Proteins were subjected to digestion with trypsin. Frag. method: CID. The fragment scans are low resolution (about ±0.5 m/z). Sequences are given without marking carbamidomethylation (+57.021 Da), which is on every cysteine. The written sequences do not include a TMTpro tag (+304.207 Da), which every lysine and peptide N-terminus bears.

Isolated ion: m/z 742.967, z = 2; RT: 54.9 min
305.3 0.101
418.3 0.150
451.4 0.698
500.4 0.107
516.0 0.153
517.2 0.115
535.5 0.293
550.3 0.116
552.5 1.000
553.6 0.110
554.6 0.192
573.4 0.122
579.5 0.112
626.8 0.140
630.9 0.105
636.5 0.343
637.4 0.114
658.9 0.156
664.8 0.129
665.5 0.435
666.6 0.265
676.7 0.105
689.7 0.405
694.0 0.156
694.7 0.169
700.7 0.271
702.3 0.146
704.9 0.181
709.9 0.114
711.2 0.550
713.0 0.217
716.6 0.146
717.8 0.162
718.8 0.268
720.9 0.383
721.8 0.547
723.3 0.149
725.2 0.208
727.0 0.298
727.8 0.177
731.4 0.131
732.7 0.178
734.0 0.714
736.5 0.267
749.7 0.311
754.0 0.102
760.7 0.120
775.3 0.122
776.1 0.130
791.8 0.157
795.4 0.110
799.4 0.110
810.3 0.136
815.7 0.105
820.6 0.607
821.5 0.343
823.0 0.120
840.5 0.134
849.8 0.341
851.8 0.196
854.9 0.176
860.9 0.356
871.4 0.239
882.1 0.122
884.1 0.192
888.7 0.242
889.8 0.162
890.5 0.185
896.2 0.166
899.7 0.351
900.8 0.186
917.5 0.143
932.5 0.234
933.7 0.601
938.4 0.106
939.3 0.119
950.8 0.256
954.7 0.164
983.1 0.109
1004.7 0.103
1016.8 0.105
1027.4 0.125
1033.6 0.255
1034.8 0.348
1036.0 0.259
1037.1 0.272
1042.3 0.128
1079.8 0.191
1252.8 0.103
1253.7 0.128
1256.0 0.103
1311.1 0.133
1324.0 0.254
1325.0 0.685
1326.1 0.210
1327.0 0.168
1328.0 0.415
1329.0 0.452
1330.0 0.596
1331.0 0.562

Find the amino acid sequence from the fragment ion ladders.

The precursor ion at m/z 742.967 carries charge 2+, so its neutral mass is 1483.919 Da.

Beginning at water plus a proton (19.018), read the y ions from the C-terminus:
y1 451.4: +432.4 = K(+304.21)
y2 552.5: +101.1 = T
y3 665.5: +113.0 = L/I
y4 736.5: +71.0 = A
y5 849.8: +113.3 = L/I
y6 950.8: +101.0 = T
y7 1079.8: +129.0 = E
Going from the last y ion to the whole peptide (MH+): 405.1 = T with the terminal +304.21

Here is the b series, read from the N-terminus and starting from a proton (1.007):
b(n) 636.5: +635.5 = a stretch of undetermined residues
b(n) 749.7: +113.2 = L/I
b(n) 820.6: +70.9 = A
b(n) 933.7: +113.1 = L/I
b(n) 1034.8: +101.1 = T
(MH+ - H2O) less the final b ion: 432.1 = K(+304.21)

Match: TETLALTK, calculated mass 1483.911 Da. These steps cannot tell L from I.

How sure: 99%
Assignments: 451.4 is y1+, 535.5 is b2+ or y2-NH3+, 552.5 is y2+, 553.6 is y2+ isotope, 636.5 is b3+, 637.4 is b3+ isotope, 665.5 is y3+, 734.0 is p-H2O++, 736.5 is y4+, 749.7 is b4+, 820.6 is b5+, 821.5 is b5+ isotope, 849.8 is y5+, 933.7 is b6+, 950.8 is y6+, 1016.8 is b7-H2O+, 1034.8 is b7+, 1079.8 is y7+